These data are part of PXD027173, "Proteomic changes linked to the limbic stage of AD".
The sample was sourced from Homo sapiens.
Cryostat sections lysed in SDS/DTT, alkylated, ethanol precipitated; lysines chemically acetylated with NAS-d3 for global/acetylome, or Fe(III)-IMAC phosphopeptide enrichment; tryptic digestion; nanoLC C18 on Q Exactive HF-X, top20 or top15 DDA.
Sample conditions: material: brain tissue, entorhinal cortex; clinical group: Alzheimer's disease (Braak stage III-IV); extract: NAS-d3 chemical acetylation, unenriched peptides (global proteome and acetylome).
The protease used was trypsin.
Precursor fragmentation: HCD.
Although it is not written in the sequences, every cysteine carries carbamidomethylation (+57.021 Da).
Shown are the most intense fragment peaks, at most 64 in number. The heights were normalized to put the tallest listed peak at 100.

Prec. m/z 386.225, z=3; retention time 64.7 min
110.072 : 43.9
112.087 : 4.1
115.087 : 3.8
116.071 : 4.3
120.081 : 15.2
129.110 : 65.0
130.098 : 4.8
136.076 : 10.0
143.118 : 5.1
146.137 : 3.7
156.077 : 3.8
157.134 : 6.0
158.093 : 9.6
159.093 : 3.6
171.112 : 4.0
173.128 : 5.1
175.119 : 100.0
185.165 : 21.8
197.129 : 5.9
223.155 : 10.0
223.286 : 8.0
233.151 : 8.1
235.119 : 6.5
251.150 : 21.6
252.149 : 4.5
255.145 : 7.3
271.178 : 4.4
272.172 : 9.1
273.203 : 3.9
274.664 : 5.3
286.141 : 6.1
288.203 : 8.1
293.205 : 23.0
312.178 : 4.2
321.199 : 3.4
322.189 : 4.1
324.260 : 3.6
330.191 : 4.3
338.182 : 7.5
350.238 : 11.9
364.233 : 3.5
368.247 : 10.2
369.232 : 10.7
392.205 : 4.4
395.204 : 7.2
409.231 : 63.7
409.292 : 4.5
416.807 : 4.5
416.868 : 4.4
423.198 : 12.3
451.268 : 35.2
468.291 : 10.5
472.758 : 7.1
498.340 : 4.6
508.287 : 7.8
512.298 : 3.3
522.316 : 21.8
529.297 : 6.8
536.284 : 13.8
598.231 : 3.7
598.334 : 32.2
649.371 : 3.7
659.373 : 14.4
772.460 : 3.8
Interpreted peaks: {"y1": 175.119, "y2": 312.178, "y3": 409.231, "y4": 522.316, "y5": 659.373, "y5++": 330.191, "y6": 772.460, "y8++": 472.758, "y9++": 529.297, "y1-NH3": 158.093, "y3-NH3": 392.205, "a2": 185.165, "LGD internal": 286.141, "LHI internal": 364.233, "GDLH internal": 423.198, "imm. H": 110.072, "imm. R-NH3": 112.087}
Best candidate: VLGDLHIPHR
P(correct): 0.99
Modifications: none; Theoretical neutral mass: 1155.6513 Da; Matched intensity: 43%; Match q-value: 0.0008; Observed mass: 1155.653 Da; Order not shown by the fragments: G3-D4